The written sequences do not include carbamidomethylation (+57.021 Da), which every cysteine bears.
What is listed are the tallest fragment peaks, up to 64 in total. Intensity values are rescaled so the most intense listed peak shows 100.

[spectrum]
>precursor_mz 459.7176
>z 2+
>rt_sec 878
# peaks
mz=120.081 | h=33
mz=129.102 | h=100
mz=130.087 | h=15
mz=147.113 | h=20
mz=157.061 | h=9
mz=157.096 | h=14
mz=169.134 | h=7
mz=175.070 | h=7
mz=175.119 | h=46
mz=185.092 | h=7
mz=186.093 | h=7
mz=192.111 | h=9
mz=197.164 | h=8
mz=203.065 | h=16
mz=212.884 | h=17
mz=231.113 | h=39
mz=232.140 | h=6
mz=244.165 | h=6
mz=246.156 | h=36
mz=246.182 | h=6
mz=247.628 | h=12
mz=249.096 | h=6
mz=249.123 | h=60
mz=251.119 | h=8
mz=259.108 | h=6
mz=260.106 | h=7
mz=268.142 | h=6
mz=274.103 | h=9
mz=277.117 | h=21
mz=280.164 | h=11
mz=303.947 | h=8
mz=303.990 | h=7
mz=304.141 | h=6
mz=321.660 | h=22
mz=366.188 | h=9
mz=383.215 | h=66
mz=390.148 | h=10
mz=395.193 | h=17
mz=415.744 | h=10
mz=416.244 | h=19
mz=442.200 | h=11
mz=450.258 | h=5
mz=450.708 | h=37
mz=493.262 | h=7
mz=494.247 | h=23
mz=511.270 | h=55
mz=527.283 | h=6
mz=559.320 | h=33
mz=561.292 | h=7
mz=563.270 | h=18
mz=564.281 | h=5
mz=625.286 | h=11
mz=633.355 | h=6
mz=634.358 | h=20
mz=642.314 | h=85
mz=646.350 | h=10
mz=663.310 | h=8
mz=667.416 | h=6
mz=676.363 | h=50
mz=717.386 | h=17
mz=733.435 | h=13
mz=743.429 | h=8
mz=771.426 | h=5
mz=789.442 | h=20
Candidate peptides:
- EFMQHAR: firm
Formula: C39H59N13O11S
Precursor error: +3.1 ppm
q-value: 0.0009
Protein match: Large ribosomal subunit protein mL45 (MRPL45, Q9BRJ2)
Residues: 55-61
Protein's organism: Homo sapiens
Peak annotations:
m/z 120.081: imm(F)
m/z 175.119: y1+
m/z 246.156: y2+
m/z 247.628: y4-NH3++
m/z 249.123: a2+
m/z 259.108: b2-H2O+
m/z 260.106: int. MQ
m/z 277.117: b2+
m/z 321.660: y5++
m/z 366.188: y3-NH3+
m/z 383.215: y3+
m/z 390.148: b3-H2O+
m/z 395.193: y6++
m/z 450.708: parent-H2O++
m/z 493.262: y4-H2O+
m/z 494.247: y4-NH3+
m/z 511.270: y4+
m/z 625.286: y5-NH3+
m/z 642.314: y5+

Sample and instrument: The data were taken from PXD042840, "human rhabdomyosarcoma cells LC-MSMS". The specimen is from Homo sapiens. Sample conditions: strain: RD cell line; EV-A71 strain H; material: cells; medium: DMEM with 2% FBS; treatment: EV-A71 infection + vehicle (PBS); dose: MOI 0.01; time: 24 h. Peptides were produced with trypsin as the protease. The fragmentation method was HCD, and the measurements were made on Q Exactive HF.